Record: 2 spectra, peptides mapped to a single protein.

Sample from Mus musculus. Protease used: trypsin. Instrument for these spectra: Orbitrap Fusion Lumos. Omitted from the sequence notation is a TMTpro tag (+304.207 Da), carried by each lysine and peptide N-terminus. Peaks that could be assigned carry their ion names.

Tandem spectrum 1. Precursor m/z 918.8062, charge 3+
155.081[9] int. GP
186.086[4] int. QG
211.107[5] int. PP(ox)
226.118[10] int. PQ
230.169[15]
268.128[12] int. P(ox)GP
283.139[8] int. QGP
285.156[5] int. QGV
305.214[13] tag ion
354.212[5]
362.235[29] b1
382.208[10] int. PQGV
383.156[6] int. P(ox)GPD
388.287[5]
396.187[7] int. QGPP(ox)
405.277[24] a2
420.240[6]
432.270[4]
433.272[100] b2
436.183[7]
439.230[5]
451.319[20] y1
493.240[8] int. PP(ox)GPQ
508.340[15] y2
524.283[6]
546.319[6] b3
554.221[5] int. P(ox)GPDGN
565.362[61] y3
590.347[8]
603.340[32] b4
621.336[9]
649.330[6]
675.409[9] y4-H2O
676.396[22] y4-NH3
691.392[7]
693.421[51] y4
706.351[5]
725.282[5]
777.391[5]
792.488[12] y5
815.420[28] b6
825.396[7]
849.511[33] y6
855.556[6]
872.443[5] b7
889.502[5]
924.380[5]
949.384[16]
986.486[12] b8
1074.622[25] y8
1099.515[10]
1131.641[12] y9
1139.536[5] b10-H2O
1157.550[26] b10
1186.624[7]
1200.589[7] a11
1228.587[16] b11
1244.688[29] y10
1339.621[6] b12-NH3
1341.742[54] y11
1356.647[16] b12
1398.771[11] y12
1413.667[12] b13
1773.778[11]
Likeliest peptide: GAP(ox)GPDGNNGAQGPP(ox)GPQGVQGGK
Est. probability: 90%
Runners-up: none found

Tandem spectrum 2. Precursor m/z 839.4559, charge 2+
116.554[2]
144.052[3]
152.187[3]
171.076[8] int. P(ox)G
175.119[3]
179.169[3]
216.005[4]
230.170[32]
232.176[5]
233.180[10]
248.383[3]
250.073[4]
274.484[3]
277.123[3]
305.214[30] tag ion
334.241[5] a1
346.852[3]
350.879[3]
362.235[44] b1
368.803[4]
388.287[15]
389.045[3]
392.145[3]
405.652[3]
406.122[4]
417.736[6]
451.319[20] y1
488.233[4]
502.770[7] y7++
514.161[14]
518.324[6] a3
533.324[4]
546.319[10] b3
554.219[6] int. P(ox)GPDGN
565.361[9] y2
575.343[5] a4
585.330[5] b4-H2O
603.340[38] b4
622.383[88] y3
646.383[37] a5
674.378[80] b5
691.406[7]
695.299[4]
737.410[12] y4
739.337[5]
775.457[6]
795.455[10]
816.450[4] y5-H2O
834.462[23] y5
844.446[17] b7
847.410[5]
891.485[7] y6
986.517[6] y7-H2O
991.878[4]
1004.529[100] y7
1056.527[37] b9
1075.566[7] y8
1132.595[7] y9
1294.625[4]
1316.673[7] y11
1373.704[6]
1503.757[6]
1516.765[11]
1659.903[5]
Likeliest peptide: GPSGAP(ox)GPDGNK
Est. probability: 90%
Runners-up: none found

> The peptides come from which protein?
Collagen alpha-2(I) chain (Col1a2, Q01149).

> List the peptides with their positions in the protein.
GAPGPDGNNGAQGPPGPQGVQGGK (526-549), GPSGAPGPDGNK (616-627).

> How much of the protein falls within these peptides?
Covered residues: 36/1372 (3%).